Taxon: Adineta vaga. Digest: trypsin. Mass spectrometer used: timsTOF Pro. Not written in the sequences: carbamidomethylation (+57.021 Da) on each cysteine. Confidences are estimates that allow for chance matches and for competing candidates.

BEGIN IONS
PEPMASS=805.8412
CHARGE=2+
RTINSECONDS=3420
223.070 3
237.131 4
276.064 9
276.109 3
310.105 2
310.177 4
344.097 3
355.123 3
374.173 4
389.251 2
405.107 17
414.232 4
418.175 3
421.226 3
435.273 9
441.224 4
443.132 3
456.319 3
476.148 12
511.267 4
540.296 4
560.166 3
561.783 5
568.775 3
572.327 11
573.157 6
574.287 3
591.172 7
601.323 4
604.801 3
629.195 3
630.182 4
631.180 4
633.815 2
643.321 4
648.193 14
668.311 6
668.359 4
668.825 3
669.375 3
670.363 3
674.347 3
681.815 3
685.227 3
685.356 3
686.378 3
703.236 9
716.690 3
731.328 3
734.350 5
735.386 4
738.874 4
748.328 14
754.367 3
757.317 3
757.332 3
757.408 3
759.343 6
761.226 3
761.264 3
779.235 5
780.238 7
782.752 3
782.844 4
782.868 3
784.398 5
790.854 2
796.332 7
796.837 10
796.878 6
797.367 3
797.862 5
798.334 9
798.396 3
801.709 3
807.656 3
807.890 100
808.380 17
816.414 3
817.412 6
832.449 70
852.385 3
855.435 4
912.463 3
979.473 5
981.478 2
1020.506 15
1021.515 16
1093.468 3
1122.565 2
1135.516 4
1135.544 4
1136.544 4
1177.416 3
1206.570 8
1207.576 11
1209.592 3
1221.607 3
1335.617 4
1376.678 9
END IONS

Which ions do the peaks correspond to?
435.273  y3
572.327  y4
735.386  y5
832.449  y6
1020.506  y8
1135.544  y9
1206.570  y10
1335.617  y11
668.311  y11++
748.328  y12++
276.064  b2
405.107  b3
476.148  b4
591.172  b5
648.193  b6
779.235  b7
573.157  b5-H2O
630.182  b6-H2O
761.226  b7-H2O
796.837  precursor-H2O++
511.267  int PYHL
1021.515  y8 iso1
1136.544  y9 iso1
1207.576  y10 iso1

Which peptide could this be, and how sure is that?
DCEADGMPYHLFR (prob. 99%)

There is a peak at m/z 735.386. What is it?
It is y5 at m/z 735.386: the last 5 residues (YHLFR), charge 1+.

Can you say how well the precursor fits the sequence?
Calculation gives m/z 805.8400, hence an error of +1.6 ppm.

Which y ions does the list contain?
y3, y4, y5, y6, y8, y9, y10, y11 and y12.